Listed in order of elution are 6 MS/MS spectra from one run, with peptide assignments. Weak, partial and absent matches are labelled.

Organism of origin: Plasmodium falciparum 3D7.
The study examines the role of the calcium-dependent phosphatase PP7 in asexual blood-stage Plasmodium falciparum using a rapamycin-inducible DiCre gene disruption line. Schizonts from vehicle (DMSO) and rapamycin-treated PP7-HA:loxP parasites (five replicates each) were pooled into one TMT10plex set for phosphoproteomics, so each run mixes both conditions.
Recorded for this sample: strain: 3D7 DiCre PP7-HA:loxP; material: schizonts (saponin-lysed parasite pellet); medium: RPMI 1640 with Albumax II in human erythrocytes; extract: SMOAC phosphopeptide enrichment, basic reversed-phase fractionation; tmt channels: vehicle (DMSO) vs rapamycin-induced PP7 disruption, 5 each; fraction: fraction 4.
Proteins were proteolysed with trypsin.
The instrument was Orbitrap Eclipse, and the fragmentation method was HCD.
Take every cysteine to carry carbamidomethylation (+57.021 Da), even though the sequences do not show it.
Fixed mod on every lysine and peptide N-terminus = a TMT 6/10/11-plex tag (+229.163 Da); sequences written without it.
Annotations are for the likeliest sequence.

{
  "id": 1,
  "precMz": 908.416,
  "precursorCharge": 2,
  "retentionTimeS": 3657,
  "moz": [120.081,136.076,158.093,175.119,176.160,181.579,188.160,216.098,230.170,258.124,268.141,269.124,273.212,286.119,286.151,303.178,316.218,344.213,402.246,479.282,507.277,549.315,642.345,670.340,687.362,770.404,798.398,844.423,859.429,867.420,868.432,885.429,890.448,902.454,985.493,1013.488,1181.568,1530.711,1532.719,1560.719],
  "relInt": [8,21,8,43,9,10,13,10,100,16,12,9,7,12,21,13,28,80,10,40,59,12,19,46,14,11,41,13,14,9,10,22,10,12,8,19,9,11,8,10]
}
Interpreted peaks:
175.119 y1
303.178 y2
402.246 y3
549.315 y4
344.213 b1
507.277 b2
670.340 b3
798.398 b4
885.429 b5
1013.488 b6
158.093 y1-17
286.151 y2-17
867.420 b5-18
316.218 a1
479.282 a2
642.345 a3
770.404 a4
985.493 a6
859.429 precursor-98^2
216.098 int(QS)
120.081 imm. F
136.076 imm. Y
230.170 cleaved tag
Peptide: NYYQSQSS(+79.97)FVQR
ID confidence: weak
Also possible: NYYQSQS(+79.97)SFVQR [weak]
The site of the modification is ambiguous.

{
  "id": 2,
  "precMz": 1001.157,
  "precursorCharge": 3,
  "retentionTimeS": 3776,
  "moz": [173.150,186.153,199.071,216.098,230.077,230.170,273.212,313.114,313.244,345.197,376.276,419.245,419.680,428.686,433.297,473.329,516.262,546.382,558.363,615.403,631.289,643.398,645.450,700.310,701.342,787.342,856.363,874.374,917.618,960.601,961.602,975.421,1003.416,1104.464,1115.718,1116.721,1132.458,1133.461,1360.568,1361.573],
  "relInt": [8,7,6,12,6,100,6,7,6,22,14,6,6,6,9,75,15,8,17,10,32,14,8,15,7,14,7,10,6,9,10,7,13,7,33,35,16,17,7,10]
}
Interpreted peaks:
376.276 y1
473.329 y2
917.618 y4
1115.718 y6
558.363 y6^2
345.197 b1
516.262 b3
631.289 b4
700.310 b5-98
787.342 b6-98
874.374 b7-98
1003.416 b8-98
1132.458 b9-98
1360.568 b11-98
216.098 int(NT)
230.077 int(ND)
643.398 int(PTSK)
230.170 cleaved tag
1116.721 y6 M+1
1133.461 b9-98 M+1
1361.573 b11-98 M+1
Peptide: DGNDS(+79.97)SSEELDNTNVPTSKPK
ID confidence: weak
Also possible: DGNDSS(+79.97)SEELDNTNVPTSKPK [very weak]; DGNDSSS(+79.97)EELDNTNVPTSKPK [very weak]
The site of the modification is ambiguous.

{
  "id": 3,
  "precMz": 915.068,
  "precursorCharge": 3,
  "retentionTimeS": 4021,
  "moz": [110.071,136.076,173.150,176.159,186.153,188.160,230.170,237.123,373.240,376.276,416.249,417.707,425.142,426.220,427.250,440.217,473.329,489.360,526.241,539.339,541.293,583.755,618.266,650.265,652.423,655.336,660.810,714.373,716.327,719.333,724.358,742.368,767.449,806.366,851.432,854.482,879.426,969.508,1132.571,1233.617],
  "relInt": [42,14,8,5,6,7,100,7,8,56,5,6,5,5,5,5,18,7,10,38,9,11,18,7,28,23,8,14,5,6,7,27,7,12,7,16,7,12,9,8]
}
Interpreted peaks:
376.276 y1
539.339 y2
652.423 y3
767.449 y4
854.482 y5
969.508 y6
1132.571 y7
1233.617 y8
719.333 b4
806.366 b5
427.250 b2-64
541.293 b3-64
655.336 b4-64
742.368 b5-64
879.426 b6-64
650.265 b10-98^2
425.142 int(HGDD)
110.071 imm. H
136.076 imm. Y
230.170 cleaved tag
Peptide: M(+15.99)NNNSHGDDS(+79.97)ITYDSDIYK
ID confidence: strong
Also possible: M(+15.99)NNNS(+79.97)HGDDSITYDSDIYK [very weak]
The site of the modification is ambiguous.

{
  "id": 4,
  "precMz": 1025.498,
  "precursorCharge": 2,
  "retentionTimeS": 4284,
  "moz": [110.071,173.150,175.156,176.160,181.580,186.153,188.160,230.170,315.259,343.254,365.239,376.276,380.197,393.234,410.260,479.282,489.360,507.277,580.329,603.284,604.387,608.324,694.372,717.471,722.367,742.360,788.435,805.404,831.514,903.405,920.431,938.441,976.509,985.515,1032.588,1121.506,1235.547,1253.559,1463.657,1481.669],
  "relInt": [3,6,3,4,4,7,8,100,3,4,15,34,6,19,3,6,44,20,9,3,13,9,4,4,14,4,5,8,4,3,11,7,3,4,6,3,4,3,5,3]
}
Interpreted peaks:
376.276 y1
489.360 y2
604.387 y3
717.471 y4
831.514 y5
1032.588 y7
393.234 b1
507.277 b2
608.324 b3
722.367 b4
805.404 b5-98
920.431 b6-98
1121.506 b8-98
1235.547 b9-98
1463.657 b11-98
365.239 a1
479.282 a2
580.329 a3
694.372 a4
976.509 precursor-98^2
230.170 cleaved tag
Peptide: YNTNT(+79.97)DSNNIDIK
ID confidence: moderate
Also possible: YNTNTDS(+79.97)NNIDIK [very weak]
The site of the modification is ambiguous.

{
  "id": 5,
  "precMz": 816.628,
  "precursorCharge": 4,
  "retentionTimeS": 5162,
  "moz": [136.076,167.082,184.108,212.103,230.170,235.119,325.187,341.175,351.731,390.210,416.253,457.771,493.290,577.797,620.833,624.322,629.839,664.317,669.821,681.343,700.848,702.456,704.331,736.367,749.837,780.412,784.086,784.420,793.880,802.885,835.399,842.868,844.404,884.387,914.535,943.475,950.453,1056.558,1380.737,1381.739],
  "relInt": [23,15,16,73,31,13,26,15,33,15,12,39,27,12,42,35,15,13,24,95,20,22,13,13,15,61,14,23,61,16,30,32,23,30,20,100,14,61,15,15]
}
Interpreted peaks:
390.210 y3
624.322 y5
681.343 y6
341.175 y6^2
780.412 y7
943.475 y8
1056.558 y9
1380.737 y12
702.456 b2
351.731 b2^2
416.253 b3^2
577.797 b6^2
664.317 y6-17
914.535 b4-98
457.771 b4-98^2
493.290 b5-98^2
669.821 b8-98^2
749.837 b9-98^2
842.868 b11-98^2
184.108 int(PN-28)
212.103 int(PN)
235.119 int(PH)
325.187 int(PNI)
136.076 imm. Y
230.170 cleaved tag
1381.739 y12 M+1
Peptide: KDET(+79.97)AAS(+79.97)DCADTPNILYVGPHQSR
ID confidence: moderate
Also possible: KDET(+79.97)AASDCADT(+79.97)PNILYVGPHQSR [very weak]
The site of the modification is ambiguous.

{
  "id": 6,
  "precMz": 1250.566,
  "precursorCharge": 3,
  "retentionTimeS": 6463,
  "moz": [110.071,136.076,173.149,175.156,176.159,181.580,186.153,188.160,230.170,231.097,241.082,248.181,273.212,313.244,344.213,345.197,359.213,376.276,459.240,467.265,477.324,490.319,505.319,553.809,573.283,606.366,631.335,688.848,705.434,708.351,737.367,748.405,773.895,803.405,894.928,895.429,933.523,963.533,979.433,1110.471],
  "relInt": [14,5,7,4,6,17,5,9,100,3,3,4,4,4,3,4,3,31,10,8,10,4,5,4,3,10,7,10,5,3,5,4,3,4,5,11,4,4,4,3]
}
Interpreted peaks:
376.276 y1
505.319 y2
359.213 b1
737.367 b4
963.533 b6
110.071 imm. H
136.076 imm. Y
230.170 cleaved tag
Peptide: EYSQILY(+79.97)AHSQESDINYIS(+79.97)ENNQEEK
ID confidence: very weak
Also possible: EYSQILYAHS(+79.97)QESDINYIS(+79.97)ENNQEEK [very weak]; EYSQILYAHSQES(+79.97)DINYIS(+79.97)ENNQEEK [very weak]; EYSQILY(+79.97)AHSQES(+79.97)DINYISENNQEEK [very weak]
The site of the modification is ambiguous.